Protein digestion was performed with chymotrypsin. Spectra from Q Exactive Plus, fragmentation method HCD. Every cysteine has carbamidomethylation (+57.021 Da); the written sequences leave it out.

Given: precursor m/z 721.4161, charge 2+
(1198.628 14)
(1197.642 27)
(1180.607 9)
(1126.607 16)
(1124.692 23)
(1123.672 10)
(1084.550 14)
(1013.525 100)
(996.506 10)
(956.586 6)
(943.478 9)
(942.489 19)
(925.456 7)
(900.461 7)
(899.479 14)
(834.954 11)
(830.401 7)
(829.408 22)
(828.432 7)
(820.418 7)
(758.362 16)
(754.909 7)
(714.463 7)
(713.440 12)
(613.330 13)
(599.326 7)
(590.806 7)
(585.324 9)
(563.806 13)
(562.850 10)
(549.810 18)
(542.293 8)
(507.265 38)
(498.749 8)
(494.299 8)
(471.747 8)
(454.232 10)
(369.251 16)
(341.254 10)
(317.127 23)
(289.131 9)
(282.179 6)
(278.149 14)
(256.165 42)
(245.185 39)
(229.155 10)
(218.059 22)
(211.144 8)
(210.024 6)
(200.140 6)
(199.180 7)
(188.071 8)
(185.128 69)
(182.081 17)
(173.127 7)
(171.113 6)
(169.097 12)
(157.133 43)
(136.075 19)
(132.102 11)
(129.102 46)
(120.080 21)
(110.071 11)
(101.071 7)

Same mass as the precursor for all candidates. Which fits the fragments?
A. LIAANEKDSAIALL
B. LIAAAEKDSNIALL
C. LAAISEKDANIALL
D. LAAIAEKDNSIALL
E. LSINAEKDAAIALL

Answer: C, LAAISEKDANIALL.

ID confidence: secure
Explained peaks: 132.102 y1 | 157.133 a2 | 185.128 b2 | 245.185 y2 | 256.165 b3 | 341.254 a4 | 369.251 b4 | 498.749 b10-NH3++ | 507.265 b10++ | 563.806 b11++ | 585.324 b6 | 590.806 b12-NH3++ | 599.326 b12++ | 899.479 b9 | 1013.525 b10 | 1126.607 b11 | 1180.607 b12-NH3 | 1197.642 b12